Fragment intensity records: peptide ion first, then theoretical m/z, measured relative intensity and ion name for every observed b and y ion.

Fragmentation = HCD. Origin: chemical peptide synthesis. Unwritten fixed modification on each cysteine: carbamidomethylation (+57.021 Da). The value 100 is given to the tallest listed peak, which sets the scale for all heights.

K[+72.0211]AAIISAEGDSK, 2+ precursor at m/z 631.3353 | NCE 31
147.113 6 y1+
234.145 15 y2+
272.160 50 b2+
343.198 100 b3+
349.172 5 y3+
403.698 2 y8++
406.193 17 y4+
456.282 22 b4+
460.240 1 y9++
535.236 13 y5+
558.283 1 b11++
569.366 3 b5+
606.273 13 y6+
693.305 43 y7+
727.435 1 b7+
806.389 55 y8+
856.477 1 b8+
919.473 26 y9+
990.510 48 y10+
1028.526 1 b10+
1061.547 19 y11+
1115.558 1 b11+

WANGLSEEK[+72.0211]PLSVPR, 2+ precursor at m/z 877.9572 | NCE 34
175.119 41 y1+
258.124 18 b2+
272.172 45 y2+
371.240 11 y3+
429.188 16 b4+
458.272 17 y4+
542.272 10 b5+
668.409 100 y6+
692.378 14 y12++
868.525 39 y7+
997.568 28 y8+
1126.610 31 y9+
1326.726 17 y11+
1383.748 28 y12+
1497.791 21 y13+

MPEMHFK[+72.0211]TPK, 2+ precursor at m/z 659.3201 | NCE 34
147.113 16 y1+
229.101 3 b2+
244.166 28 y2+
345.213 9 y3+
358.143 100 b3+
415.232 5 y6++
545.273 4 y8++
545.329 10 y4+
593.800 39 y9++
626.242 5 b5+
692.398 13 y5+
829.457 20 y6+
960.497 13 y7+
973.427 5 b7+
1074.475 4 b8+
1089.540 11 y8+
1186.593 10 y9+